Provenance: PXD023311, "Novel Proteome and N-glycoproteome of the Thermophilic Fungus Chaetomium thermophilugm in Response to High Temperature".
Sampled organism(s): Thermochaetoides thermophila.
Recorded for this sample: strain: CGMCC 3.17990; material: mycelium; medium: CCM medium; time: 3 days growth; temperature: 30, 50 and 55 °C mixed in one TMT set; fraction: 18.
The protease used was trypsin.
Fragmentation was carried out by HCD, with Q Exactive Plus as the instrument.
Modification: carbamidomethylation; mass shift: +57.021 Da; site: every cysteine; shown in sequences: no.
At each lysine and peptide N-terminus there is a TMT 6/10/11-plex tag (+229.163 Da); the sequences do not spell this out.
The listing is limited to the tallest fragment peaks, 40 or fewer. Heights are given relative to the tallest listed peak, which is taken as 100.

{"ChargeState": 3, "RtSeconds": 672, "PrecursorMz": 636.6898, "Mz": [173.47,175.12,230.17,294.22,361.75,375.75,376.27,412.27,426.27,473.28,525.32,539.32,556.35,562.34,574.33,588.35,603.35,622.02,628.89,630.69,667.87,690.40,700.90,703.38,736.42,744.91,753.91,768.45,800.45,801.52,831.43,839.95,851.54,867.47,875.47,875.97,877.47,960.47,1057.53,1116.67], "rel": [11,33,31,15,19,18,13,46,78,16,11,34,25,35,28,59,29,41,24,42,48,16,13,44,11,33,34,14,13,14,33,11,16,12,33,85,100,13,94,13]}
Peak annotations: {"175.12": "y1 +R", "574.33": "y5", "831.43": "y7 +QE", "960.47": "y8 +E", "1057.53": "y9 +P", "294.22": "b1(2+) +K", "375.75": "b2(2+) +Y", "851.54": "b3 +T", "426.27": "b3(2+)", "539.32": "b5(2+) +PE", "603.35": "b6(2+) +Q", "667.87": "b7(2+) +E", "753.91": "b9(2+) +AT", "867.47": "b11(2+) +VQ", "744.91": "b9-18(2+)", "630.69": "precursor-18(3+)", "230.17": "cleaved tag"}
Peptide call: KYTPEQEATVQR
Match confidence: 99%
Chemical formula: C78[13C]8H140N20[15N]2O26; Calculated mass: 1907.0518 Da; Share of listed intensity explained: 47%; Bond coverage: 9 of 11; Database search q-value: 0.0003; Source protein: J domain-containing protein (CTHT_0001630, G0RZ42); Location: 29-40; Species: Chaetomium thermophilum; Precursor neutral mass: 1907.048 Da